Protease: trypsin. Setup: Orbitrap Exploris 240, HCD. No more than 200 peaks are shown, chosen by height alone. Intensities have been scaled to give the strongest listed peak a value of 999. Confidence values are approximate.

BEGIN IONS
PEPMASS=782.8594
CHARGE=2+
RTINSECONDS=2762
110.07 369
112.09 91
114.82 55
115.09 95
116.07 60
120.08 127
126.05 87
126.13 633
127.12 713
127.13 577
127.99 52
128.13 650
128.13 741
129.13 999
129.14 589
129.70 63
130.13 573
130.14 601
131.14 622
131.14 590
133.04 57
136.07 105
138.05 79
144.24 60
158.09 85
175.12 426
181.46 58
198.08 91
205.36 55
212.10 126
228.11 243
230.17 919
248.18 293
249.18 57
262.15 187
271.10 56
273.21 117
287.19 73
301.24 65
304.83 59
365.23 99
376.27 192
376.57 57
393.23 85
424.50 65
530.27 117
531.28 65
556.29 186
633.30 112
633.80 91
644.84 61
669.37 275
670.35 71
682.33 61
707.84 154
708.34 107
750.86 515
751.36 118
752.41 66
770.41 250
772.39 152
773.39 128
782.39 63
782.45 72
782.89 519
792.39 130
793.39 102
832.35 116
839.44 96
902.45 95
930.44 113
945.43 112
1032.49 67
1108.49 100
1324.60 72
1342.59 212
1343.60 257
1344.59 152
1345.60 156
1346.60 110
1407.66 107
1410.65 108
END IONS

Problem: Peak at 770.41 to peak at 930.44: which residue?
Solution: The gap is 160.03, which matches cysteine (C) with carbamidomethylation, residue mass 160.03.

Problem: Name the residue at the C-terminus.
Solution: The residue is arginine (R).

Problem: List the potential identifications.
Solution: (tmt)-YYLTC(cam)PM(ox)ESR
Est. probability: 0.99

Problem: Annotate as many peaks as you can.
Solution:
112.09,imm R-NH3
126.13,tag reporter
127.12,tag reporter
127.13,tag reporter
128.13,tag reporter
128.13,tag reporter
129.13,tag reporter
129.14,tag reporter
130.13,tag reporter
130.14,tag reporter
131.14,tag reporter
131.14,tag reporter
133.04,imm C(cam)
136.07,imm Y
158.09,y1-NH3+
175.12,y1+
230.17,tag ion
262.15,y2+
365.23,a1+
393.23,b1+
556.29,b2+
669.37,b3+
750.86,precursor-CH4SO++
751.36,precursor-CH4SO++ iso1
752.41,b4-H2O+
770.41,b4+
832.35,y7-CH4SO+
902.45,a5+
930.44,b5+
945.43,y8-CH4SO+
1108.49,y9-CH4SO+

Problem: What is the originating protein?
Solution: Semaphorin-7A (Sema7a, Q9QUR8), residues 560 to 569.

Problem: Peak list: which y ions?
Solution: y1 and y2.